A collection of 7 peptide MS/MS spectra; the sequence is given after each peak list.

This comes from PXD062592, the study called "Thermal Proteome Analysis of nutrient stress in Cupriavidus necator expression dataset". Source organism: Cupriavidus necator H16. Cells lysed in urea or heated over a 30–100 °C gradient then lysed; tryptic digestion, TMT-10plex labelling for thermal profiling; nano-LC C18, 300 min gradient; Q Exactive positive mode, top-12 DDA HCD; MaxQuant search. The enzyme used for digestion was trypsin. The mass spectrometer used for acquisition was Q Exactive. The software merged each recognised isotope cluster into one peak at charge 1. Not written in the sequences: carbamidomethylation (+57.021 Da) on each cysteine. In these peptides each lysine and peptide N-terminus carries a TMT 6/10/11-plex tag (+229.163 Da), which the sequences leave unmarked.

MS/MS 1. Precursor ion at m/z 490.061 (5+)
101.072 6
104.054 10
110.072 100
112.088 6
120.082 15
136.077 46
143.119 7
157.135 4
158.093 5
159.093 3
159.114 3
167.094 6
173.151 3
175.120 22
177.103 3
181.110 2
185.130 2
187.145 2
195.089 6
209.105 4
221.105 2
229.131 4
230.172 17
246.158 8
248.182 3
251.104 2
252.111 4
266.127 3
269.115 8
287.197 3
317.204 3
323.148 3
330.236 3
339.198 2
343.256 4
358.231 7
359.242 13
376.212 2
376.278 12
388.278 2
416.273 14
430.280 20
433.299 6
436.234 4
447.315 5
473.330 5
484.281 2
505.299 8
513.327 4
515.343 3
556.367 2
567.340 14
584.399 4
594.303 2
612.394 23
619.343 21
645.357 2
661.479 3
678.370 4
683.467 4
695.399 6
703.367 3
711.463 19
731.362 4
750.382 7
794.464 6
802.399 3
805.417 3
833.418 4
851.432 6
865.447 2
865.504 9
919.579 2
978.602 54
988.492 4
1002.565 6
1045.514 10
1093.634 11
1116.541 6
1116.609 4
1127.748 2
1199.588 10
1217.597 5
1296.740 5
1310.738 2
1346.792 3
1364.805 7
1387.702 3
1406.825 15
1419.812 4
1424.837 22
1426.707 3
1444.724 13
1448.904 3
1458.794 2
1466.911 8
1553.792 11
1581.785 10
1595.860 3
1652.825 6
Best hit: GAFNMTHGATLGGHAVQHAIAR
P(correct): 0.99
Chemical formula: C103[13C]4H169N34[15N]O29S | Cleavages seen: 21 of 21
Peak annotations:
m/z 110.07: imm H
m/z 175.12: y1
m/z 619.34: b4
m/z 430.28: y4
m/z 230.17: tag ion
m/z 120.08: imm F
m/z 567.34: y5
m/z 359.24: y3
m/z 1444.72: b13
m/z 1553.79: a14
m/z 1199.59: b10-H2O
m/z 104.05: imm M
m/z 1045.51: b8
m/z 1581.79: b14
m/z 865.50: y8
m/z 246.16: y2
m/z 505.30: b3
m/z 358.23: b2
m/z 750.38: b5
m/z 695.40: y6
m/z 851.43: b6
m/z 195.09: int(HG)
m/z 1652.83: b15
m/z 1002.57: y9
m/z 794.46: y7
m/z 1116.54: b9
m/z 112.09: imm R-NH3
m/z 101.07: imm Q
m/z 167.09: int(HG-CO)
m/z 1217.60: b10
m/z 158.09: y1-NH3
m/z 678.37: y6-NH3
m/z 1116.61: y11
m/z 229.13: y2-NH3
m/z 252.11: int(GGH)
m/z 209.11: int(HA)
m/z 988.49: b7
m/z 833.42: b6-H2O
m/z 436.23: int(HAVQ)
m/z 157.14: int(AI-CO)
m/z 1595.86: y16
m/z 1426.71: b13-H2O
m/z 1387.70: b12
m/z 287.20: b1
m/z 323.15: int(GGHA)
m/z 330.24: a2
m/z 266.13: int(QH)
m/z 185.13: int(AI)
m/z 181.11: int(HA-CO)
m/z 1458.79: y15

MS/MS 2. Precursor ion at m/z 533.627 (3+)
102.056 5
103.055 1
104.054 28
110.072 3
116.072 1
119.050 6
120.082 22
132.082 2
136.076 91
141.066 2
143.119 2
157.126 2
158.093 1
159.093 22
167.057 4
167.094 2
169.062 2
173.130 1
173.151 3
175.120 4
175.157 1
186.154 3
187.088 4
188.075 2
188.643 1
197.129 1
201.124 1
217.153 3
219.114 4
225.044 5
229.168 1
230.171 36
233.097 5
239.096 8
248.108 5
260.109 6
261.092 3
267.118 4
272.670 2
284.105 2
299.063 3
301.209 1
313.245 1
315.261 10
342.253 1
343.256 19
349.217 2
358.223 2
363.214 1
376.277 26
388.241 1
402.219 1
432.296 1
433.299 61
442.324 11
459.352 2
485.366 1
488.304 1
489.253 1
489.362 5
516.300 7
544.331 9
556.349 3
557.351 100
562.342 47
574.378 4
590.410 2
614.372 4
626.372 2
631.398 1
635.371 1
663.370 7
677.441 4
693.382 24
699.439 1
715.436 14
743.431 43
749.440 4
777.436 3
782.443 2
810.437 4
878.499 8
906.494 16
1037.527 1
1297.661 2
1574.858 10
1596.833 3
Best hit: IVDWYMEGK
P(correct): 0.99
Chemical formula: C69[13C]8H117N13[15N]2O19S | Cleavages seen: 8 of 8
Peak annotations:
m/z 557.35: b3
m/z 136.08: imm Y
m/z 433.30: y2
m/z 562.34: y3
m/z 743.43: b4
m/z 230.17: tag ion
m/z 104.05: imm M
m/z 376.28: y1
m/z 693.38: y4
m/z 159.09: imm W
m/z 343.26: b1
m/z 906.49: b5
m/z 715.44: a4
m/z 442.32: b2
m/z 315.26: a1
m/z 544.33: y3-H2O
m/z 878.50: a5
m/z 233.10: int(ME-CO)
m/z 102.06: imm E
m/z 261.09: int(ME)
m/z 217.15: y2^2
m/z 272.67: y3-H2O^2
m/z 188.64: y1^2
m/z 1037.53: b6

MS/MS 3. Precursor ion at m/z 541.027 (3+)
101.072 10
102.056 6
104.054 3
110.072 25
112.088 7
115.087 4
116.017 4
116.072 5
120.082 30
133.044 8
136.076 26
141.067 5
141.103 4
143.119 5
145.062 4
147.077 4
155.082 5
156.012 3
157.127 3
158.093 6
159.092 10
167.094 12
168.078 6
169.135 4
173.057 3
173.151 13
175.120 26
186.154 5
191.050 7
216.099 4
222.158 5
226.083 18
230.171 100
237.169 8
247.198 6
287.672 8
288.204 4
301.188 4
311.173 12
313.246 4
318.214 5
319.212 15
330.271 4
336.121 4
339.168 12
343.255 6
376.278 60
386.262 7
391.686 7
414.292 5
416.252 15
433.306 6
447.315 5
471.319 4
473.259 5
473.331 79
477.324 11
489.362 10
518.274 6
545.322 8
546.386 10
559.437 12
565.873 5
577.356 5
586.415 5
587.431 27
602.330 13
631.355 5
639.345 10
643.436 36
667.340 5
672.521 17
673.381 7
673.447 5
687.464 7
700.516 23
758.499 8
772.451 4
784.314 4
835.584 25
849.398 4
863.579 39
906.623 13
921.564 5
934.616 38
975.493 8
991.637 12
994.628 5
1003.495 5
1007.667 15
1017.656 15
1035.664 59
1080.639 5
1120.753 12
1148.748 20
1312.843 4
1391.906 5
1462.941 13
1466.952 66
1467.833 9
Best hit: KLYATLPK
P(correct): 0.99
Chemical formula: C69[13C]12H136N13[15N]3O17 | Cleavages seen: 7 of 7
Peak annotations:
m/z 230.17: tag ion
m/z 473.33: y2
m/z 376.28: y1
m/z 1035.66: b5
m/z 863.58: b3
m/z 934.62: b4
m/z 587.43: b1
m/z 136.08: imm Y
m/z 835.58: a3
m/z 700.52: b2
m/z 1148.75: b6
m/z 672.52: a2
m/z 1007.67: a5
m/z 1017.66: b5-H2O
m/z 906.62: a4
m/z 559.44: a1
m/z 1120.75: a6
m/z 758.50: y5
m/z 237.17: y2^2
m/z 687.46: y4
m/z 921.56: y6
m/z 586.42: y3
m/z 565.87: b6-H2O^2

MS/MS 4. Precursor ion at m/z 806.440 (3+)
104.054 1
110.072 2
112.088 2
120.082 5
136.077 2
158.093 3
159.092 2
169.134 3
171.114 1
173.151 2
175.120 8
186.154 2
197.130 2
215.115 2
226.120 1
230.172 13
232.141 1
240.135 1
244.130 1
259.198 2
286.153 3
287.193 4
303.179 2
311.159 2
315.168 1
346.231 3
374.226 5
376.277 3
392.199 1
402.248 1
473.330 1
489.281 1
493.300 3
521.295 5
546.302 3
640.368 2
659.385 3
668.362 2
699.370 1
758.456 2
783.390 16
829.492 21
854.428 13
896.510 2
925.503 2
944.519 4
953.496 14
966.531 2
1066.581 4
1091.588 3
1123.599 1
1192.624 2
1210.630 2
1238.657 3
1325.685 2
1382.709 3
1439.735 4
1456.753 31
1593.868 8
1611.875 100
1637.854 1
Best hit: FVTYGVMLDPVPVAYCK
P(correct): 0.90
Chemical formula: C108[13C]8H179N21[15N]2O28S2 | Cleavages seen: 4 of 16
Peak annotations:
m/z 230.17: tag ion
m/z 120.08: imm F
m/z 376.28: y1
m/z 896.51: b6
m/z 966.53: y6
m/z 136.08: imm Y
m/z 104.05: imm M
m/z 699.37: y3

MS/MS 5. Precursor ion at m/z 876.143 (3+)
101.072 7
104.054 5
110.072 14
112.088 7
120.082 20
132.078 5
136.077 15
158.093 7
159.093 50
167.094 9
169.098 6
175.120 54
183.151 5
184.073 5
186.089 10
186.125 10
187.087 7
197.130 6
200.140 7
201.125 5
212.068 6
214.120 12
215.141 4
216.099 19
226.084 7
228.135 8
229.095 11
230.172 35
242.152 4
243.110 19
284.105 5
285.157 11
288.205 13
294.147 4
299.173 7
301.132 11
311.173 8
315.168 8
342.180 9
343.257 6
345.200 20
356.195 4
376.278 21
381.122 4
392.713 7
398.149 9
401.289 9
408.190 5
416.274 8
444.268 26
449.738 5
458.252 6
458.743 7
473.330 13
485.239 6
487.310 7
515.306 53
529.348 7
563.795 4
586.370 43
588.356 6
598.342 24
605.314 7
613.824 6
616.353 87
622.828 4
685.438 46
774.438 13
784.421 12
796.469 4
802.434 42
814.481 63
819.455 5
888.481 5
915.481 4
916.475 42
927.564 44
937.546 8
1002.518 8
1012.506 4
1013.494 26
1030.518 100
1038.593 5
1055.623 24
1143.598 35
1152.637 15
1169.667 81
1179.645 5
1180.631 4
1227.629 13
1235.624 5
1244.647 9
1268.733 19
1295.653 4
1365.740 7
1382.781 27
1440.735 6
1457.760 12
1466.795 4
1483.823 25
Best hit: DVATWNNLTNVNQIEVGQLLR
P(correct): 0.99
Chemical formula: C112[13C]4H189N32[15N]O36 | Cleavages seen: 20 of 20
Peak annotations:
m/z 1030.52: b7
m/z 616.35: b4
m/z 1169.67: y10
m/z 814.48: y7
m/z 175.12: y1
m/z 515.31: b3
m/z 159.09: imm W
m/z 685.44: y6
m/z 927.56: y8
m/z 586.37: y5
m/z 802.43: b5
m/z 916.48: b6
m/z 230.17: tag ion
m/z 1143.60: b8
m/z 1382.78: y12
m/z 444.27: b2
m/z 1013.49: b7-NH3
m/z 1483.82: y13
m/z 598.34: b4-H2O
m/z 1055.62: y9
m/z 345.20: b1
m/z 1268.73: y11
m/z 243.11: int(NQ)
m/z 216.10: int(TN)
m/z 1152.64: y10-NH3
m/z 1227.63: b9-NH3
m/z 774.44: a5
m/z 288.21: y2
m/z 214.12: int(NV)
m/z 784.42: b5-H2O
m/z 1457.76: b11
m/z 229.10: int(NN)
m/z 285.16: int(VGQ)
m/z 301.13: int(WN)
m/z 186.13: int(NV-CO)
m/z 186.09: int(GQ)
m/z 401.29: y3
m/z 342.18: int(NNL)
m/z 1244.65: b9
m/z 315.17: int(TNV)
m/z 228.14: int(NL)
m/z 1002.52: a7
m/z 416.27: a2
m/z 200.14: int(NL-CO)
m/z 158.09: y1-NH3
m/z 299.17: int(GQL)
m/z 101.07: imm Q
m/z 529.35: y4
m/z 1365.74: y12-NH3
m/z 487.31: a3
m/z 112.09: imm R-NH3
m/z 588.36: a4
m/z 1440.74: b11-NH3
m/z 485.24: int(NQIE)
m/z 197.13: int(LT-H2O)
m/z 1038.59: y9-NH3
m/z 888.48: a6
m/z 796.47: y7-H2O
m/z 215.14: int(LT)
m/z 356.20: int(NQI)
m/z 1466.80: y13-NH3
m/z 1012.51: b7-H2O
m/z 242.15: int(QI)

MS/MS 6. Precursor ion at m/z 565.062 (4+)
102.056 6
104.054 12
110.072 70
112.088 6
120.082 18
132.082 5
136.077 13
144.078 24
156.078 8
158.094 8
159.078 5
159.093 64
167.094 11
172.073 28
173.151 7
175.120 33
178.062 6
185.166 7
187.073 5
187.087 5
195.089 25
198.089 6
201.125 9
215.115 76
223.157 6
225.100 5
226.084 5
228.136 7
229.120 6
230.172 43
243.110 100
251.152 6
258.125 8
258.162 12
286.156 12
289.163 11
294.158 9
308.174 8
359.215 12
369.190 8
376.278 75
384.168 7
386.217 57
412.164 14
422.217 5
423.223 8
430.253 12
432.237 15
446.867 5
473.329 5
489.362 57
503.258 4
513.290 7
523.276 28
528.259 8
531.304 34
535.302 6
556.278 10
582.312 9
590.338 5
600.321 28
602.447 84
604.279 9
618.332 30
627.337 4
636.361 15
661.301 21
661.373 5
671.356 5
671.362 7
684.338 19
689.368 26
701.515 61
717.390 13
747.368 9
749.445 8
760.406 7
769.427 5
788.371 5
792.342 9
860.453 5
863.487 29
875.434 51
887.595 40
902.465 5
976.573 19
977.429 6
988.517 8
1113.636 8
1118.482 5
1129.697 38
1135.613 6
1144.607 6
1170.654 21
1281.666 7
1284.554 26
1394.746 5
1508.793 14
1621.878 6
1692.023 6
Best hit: EATSAADLVGHLNLIHPNR
P(correct): 0.99
Chemical formula: C95[13C]4H162N29[15N]O30 | Cleavages seen: 18 of 18
Peak annotations:
m/z 110.07: imm H
m/z 386.22: y3
m/z 875.43: b7
m/z 230.17: tag ion
m/z 531.30: b3
m/z 175.12: y1
m/z 618.33: b4
m/z 863.49: y7
m/z 523.28: y4
m/z 600.32: b4-H2O
m/z 689.37: b5
m/z 1170.65: y10
m/z 976.57: y8
m/z 636.36: y5
m/z 1508.79: b13
m/z 359.22: b1
m/z 430.25: b2
m/z 289.16: y2
m/z 294.16: int(VGH)
m/z 158.09: y1-NH3
m/z 308.17: int(GHL)
m/z 988.52: b8
m/z 369.19: y3-NH3
m/z 749.45: y6
m/z 1113.64: y9
m/z 1281.67: b11
m/z 513.29: b3-H2O
m/z 760.41: b6
m/z 112.09: imm R-NH3
m/z 102.06: imm E
m/z 1144.61: b10
m/z 1621.88: b14
m/z 1394.75: b12
m/z 590.34: a4
m/z 422.22: int(GHLN)
m/z 671.36: b5-H2O
m/z 661.37: a5

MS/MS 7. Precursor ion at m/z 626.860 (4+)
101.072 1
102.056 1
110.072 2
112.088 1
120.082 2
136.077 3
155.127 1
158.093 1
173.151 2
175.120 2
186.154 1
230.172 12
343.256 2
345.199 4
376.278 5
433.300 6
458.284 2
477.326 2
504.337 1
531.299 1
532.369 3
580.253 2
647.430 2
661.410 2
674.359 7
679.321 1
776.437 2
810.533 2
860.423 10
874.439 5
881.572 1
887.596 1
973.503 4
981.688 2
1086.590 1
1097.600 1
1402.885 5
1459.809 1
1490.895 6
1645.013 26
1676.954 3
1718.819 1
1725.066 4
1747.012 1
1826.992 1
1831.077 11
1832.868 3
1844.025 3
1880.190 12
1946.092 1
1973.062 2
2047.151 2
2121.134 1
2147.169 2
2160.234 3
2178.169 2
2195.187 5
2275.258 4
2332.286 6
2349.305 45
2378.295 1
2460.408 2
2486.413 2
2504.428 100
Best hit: DLTDADLEKLRDEVGK
P(correct): 0.99
Chemical formula: C100[13C]12H189N24[15N]3O36 | Cleavages seen: 13 of 15
Peak annotations:
m/z 2504.43: p
m/z 1645.01: y10
m/z 230.17: tag ion
m/z 1831.08: y12
m/z 860.42: b6
m/z 674.36: b4
m/z 433.30: y2
m/z 376.28: y1
m/z 1402.89: y8
m/z 973.50: b7
m/z 345.20: b1
m/z 1844.03: b12
m/z 2160.23: y15
m/z 532.37: y3
m/z 1973.06: b13
m/z 661.41: y4
m/z 458.28: b2
m/z 2047.15: y14
m/z 776.44: y5
m/z 1459.81: b9
m/z 1826.99: b12-NH3
m/z 1946.09: y13
m/z 112.09: imm R-NH3
m/z 102.06: imm E